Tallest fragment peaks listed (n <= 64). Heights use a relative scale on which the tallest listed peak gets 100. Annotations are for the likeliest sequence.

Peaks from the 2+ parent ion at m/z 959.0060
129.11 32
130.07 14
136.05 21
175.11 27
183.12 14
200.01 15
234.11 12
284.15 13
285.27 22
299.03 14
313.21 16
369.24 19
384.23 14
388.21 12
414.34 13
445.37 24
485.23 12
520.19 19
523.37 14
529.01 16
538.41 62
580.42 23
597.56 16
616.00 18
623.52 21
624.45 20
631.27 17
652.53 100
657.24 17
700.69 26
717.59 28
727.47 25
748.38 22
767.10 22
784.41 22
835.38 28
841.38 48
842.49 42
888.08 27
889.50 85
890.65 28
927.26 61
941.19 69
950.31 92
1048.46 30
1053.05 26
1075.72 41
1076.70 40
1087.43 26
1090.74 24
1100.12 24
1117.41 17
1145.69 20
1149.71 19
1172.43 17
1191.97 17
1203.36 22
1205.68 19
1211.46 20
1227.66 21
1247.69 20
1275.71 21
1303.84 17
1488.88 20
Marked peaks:
175.11,y1
200.01,b3
285.27,a4
313.21,b4
384.23,a5
538.41,y10(2+)
652.53,y12(2+)
727.47,b8
888.08,y17(2+)
889.50,y8
890.65,y8 isotope
950.31,parent-H2O(2+)
1075.72,y10
1172.43,b13
1303.84,y12
1488.88,y14-NH3
Best hit: AAGLVSDLDADSGLTLSRR, 0.99
Modified residues: none; Molecular formula: C79H137N25O30; Theoretical neutral mass: 1915.9963 Da; Bonds covered: 9 of 18; Protein's organism: Homo sapiens; Measured neutral mass: 1915.997 Da; Stretches of unproven order: V5-D7, A10-D11, S12-G13, L14-R18

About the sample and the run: Sample organism: Homo sapiens. Sample conditions: strain: HEK293T; material: cells; extract: GFP-Trap immunoprecipitate, on-bead tryptic digest. Proteolysis was carried out with trypsin. Which instrument and fragmentation? Orbitrap Fusion and HCD. Fragments were measured at unit resolution, so match them within 0.5 m/z.